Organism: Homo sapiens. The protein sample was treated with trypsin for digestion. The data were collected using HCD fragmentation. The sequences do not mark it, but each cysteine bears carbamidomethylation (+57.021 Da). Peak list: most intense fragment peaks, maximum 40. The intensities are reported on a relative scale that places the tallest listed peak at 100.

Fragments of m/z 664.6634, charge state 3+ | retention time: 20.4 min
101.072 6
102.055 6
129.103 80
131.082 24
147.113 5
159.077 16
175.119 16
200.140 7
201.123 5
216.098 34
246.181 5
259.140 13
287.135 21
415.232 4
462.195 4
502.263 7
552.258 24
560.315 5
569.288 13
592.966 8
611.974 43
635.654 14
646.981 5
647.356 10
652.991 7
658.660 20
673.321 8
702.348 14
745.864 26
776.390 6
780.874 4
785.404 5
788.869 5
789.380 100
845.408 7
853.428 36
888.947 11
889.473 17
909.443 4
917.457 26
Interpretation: SAGAKSSGGREDLESSGLQR
Certainty: high, 99%
Could also be: none found
Modifications: none
Calculated monoisotopic mass: 1990.9668 Da
Mass error: +0.8 ppm
Backbone bonds with an ion: 14 of 19
Source protein: Jupiter microtubule associated homolog 1 (JPT1, Q9UK76)
Protein positions: 65-84
Organism: Homo sapiens
Peak assignments:
101.07 → imm(Q)
102.06 → imm(E)
131.08 → a2
159.08 → b2
175.12 → y1
200.14 → internal AK
216.10 → b3
259.14 → a4
287.14 → b4
415.23 → b5
502.26 → b6
552.26 → b12^2
560.32 → y5
592.97 → y17^3
611.97 → y18^3
635.65 → y19^3
658.66 → precursor-H2O^3
673.32 → b14^2
702.35 → y13^2
745.86 → y14^2
776.39 → y7
780.87 → y15-NH3^2
788.87 → b17^2
789.38 → y15^2
845.41 → b18^2
853.43 → y16^2
888.95 → y17^2
889.47 → y8
909.44 → b19^2
917.46 → y18^2